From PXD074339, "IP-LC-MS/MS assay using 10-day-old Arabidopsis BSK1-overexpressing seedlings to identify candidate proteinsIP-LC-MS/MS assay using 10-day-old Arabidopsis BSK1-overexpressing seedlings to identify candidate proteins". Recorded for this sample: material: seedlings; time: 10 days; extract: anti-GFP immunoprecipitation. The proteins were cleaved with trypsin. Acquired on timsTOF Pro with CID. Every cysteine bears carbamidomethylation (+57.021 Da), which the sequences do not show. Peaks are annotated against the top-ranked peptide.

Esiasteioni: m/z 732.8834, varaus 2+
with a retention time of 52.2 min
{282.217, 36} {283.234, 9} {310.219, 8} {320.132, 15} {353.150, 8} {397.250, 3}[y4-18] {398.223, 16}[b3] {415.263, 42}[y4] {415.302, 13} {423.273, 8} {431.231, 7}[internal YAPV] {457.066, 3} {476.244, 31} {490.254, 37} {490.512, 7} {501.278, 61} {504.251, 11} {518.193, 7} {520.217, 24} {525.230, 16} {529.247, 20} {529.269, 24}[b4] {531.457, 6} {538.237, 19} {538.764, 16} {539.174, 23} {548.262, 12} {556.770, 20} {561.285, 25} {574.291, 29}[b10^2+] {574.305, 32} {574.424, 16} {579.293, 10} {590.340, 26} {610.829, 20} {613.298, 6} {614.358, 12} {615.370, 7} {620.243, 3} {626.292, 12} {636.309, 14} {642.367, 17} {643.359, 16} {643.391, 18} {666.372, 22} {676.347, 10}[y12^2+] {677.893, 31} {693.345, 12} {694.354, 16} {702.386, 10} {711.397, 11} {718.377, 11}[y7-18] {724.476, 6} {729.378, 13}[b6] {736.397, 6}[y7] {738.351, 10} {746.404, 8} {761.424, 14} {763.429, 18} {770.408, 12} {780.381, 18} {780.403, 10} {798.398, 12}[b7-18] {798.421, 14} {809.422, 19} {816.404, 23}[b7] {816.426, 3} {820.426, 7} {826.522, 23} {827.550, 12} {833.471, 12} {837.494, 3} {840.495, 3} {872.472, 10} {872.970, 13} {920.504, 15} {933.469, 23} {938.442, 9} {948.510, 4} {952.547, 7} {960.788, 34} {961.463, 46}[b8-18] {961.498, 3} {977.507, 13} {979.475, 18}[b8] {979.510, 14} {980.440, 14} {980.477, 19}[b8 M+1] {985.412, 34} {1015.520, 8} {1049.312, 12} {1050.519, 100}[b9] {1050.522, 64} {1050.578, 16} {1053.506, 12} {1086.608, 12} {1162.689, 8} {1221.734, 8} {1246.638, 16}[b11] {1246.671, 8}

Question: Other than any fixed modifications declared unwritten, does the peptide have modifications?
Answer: No.

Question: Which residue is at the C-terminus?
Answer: S, serine.

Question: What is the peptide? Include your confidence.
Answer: IHFMLSSYAPVIS (99%)

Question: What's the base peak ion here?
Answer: Ion: b9. m/z: 1050.519. Corresponds to the first 9 residues (IHFMLSSYA), charge 1+.

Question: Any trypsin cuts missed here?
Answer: None were missed.